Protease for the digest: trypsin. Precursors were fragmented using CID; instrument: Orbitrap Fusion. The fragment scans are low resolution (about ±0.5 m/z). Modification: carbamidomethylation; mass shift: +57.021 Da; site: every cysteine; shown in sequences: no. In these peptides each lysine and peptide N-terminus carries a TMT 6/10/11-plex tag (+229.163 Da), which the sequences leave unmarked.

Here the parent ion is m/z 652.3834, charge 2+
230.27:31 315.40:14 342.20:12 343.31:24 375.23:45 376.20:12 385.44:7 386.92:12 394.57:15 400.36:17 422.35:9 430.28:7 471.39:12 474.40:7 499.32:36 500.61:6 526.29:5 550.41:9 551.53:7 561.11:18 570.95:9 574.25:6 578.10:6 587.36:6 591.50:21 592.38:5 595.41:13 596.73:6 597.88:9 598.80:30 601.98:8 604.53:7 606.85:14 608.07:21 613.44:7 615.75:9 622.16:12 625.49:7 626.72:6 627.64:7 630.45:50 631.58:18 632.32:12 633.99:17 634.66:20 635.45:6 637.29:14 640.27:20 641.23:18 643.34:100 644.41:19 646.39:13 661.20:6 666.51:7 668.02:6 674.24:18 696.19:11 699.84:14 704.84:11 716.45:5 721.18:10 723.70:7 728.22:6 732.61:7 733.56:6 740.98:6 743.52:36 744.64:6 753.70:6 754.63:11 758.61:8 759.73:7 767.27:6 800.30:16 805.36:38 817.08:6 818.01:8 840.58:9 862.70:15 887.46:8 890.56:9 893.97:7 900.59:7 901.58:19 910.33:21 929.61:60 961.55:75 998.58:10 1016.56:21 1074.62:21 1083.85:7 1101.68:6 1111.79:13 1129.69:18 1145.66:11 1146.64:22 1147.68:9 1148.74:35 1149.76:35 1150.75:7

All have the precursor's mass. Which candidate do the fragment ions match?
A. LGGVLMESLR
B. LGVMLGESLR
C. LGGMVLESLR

Best fit: B
Matched fragment ions of the b and y series: 9 for A, 14 for B and 9 for C.

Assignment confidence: 99%
Peaks accounted for: b_1 = 343.31, y_3 = 375.23, y_3 iso1 = 376.20, b_2 = 400.36, a_3 = 471.39, b_3 = 499.32, b_4 = 630.45, b_4 iso1 = 631.58, p-H2O++ = 643.34, b_5 = 743.52, b_5 iso1 = 744.64, y_7 = 805.36, y_8-NH3 = 887.46, a_7 = 901.58, b_7 = 929.61, y_9 = 961.55, b_8-H2O = 998.58, b_8 = 1016.56, a_9 = 1101.68, b_9 = 1129.69